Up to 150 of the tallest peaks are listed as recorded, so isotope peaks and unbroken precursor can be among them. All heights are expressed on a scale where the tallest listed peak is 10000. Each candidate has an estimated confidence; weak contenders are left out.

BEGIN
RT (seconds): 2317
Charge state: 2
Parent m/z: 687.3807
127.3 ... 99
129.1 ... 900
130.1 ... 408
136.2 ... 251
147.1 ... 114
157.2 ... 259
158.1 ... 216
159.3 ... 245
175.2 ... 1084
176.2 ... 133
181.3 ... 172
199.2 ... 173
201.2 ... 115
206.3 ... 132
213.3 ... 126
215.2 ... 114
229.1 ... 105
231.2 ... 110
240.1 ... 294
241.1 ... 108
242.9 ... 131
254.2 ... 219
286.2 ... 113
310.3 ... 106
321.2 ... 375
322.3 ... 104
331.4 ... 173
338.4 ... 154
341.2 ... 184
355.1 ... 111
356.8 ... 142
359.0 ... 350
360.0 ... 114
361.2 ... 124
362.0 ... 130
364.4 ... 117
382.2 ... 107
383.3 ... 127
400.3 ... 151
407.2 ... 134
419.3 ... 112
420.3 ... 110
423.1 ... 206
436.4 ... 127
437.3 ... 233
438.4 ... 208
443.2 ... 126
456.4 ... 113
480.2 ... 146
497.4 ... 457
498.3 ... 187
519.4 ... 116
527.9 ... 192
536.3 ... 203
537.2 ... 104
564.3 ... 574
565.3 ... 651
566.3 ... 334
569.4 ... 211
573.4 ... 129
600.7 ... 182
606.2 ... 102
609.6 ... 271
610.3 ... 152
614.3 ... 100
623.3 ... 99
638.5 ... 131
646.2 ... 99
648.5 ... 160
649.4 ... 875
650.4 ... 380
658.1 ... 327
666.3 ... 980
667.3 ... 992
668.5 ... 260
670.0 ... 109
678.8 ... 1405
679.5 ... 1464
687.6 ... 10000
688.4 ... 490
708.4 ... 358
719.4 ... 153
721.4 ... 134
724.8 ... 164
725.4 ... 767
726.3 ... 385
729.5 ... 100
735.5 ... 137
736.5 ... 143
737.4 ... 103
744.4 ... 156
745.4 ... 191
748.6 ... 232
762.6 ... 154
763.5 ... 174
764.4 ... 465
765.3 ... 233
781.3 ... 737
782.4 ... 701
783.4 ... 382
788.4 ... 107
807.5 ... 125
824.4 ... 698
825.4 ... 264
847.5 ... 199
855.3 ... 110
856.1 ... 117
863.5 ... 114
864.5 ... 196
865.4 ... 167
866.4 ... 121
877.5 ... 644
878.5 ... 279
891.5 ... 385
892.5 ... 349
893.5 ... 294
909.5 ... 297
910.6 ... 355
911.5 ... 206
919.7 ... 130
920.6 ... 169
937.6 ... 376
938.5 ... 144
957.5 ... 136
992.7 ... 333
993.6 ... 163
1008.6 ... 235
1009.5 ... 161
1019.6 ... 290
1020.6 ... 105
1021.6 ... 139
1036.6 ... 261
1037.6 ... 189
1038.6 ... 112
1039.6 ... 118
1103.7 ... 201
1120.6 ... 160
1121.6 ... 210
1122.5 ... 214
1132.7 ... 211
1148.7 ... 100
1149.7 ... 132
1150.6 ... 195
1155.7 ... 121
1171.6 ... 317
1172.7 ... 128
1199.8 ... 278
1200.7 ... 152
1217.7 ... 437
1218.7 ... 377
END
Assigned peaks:
  175.2 y1
  437.3 y3
  649.4 y5
  764.4 y6
  877.5 y7
  992.7 y8
  1120.6 y9
  1217.7 y10
  254.2 b2
  382.2 b3
  725.4 b6
  824.4 b7
  937.6 b8
  1036.6 b9
  321.2 y2-NH3
  419.3 y3-H2O
  480.2 b4-NH3
  1019.6 b9-NH3
  129.1 a1
  678.8 prec-H2O^2
  136.2 imm. Y
  650.4 y5 isotope
  726.3 b6 isotope
  765.3 y6 isotope
  825.4 b7 isotope
  878.5 y7 isotope
  938.5 b8 isotope
  993.6 y8 isotope
  1020.6 b9-NH3 isotope
  1037.6 b9 isotope
  1218.7 y10 isotope
Candidate: RPQDLDVIVYR
ID confidence: 0.99
Theoretical neutral mass: 1372.7463 Da
Mass error: +0.4 ppm
Explained intensity: 26%
Backbone bonds with an ion: 10 of 10
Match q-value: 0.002
Stretches of unproven order: none

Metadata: Digestion: trypsin. For these measurements the instrument was Orbitrap Fusion and fragmentation was done by HCD. The fragment scans are low resolution (about ±0.5 m/z).